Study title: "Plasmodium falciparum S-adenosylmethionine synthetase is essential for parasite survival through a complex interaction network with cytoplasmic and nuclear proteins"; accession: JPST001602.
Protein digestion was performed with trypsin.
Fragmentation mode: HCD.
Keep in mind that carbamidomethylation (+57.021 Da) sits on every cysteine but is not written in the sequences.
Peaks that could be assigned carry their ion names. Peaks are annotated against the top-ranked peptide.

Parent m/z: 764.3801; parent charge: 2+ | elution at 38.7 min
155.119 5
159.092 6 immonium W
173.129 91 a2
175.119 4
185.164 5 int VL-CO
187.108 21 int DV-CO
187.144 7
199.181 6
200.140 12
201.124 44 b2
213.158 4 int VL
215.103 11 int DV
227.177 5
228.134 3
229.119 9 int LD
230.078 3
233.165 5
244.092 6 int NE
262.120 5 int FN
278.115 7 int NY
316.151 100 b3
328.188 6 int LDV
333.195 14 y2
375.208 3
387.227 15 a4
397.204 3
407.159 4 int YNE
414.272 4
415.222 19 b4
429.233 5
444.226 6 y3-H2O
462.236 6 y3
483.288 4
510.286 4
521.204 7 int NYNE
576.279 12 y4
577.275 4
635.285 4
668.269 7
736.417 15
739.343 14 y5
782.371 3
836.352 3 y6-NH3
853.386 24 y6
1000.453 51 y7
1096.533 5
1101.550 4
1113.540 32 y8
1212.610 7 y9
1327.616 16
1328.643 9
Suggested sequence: SLDVLFNYNEWK, 99%
Mods: none; Monoisotopic mass: 1526.7405 Da; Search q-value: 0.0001; Precursor neutral mass: 1526.746 Da; Residues the ladder does not order: S1-L2, W11-K12